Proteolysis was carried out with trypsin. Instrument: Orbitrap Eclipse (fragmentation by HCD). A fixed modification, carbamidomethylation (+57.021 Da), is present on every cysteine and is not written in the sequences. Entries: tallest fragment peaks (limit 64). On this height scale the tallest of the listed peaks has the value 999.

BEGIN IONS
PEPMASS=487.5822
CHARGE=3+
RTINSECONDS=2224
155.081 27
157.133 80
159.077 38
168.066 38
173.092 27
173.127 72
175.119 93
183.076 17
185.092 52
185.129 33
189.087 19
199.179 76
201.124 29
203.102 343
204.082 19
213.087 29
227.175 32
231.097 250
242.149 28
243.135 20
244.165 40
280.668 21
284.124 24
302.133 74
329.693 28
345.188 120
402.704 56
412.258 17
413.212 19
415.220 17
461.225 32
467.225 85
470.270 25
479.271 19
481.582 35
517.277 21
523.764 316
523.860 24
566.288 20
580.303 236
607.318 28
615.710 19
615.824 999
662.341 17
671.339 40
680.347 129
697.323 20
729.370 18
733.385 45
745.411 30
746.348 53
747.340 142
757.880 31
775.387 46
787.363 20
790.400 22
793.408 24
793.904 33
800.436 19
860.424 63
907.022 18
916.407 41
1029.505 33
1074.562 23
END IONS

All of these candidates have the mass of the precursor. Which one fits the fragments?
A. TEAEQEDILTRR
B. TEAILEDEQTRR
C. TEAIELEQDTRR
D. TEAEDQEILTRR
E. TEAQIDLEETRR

Option B: TEAILEDEQTRR. Matched b and y ions by option: 7 for A, 12 for B, 9 for C, 7 for D and 6 for E.

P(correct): 99%
Matched peaks: 157.133 is int AI-CO; 175.119 is y1+; 185.129 is int AI; 199.179 is int IL-CO; 203.102 is a2+; 213.087 is b2-H2O+; 227.175 is int IL; 231.097 is b2+; 243.135 is int LE; 280.668 is y4++; 284.124 is b3-H2O+; 302.133 is b3+; 345.188 is y5++; 402.704 is y6++; 415.220 is b4+; 467.225 is y7++; 481.582 is p-H2O+++; 523.764 is y8++; 580.303 is y9++; 607.318 is y10-NH3++; 615.824 is y10++; 671.339 is y11-H2O++; 680.347 is y11++; 787.363 is y6-NH3+; 916.407 is y7-NH3+; 1029.505 is y8-NH3+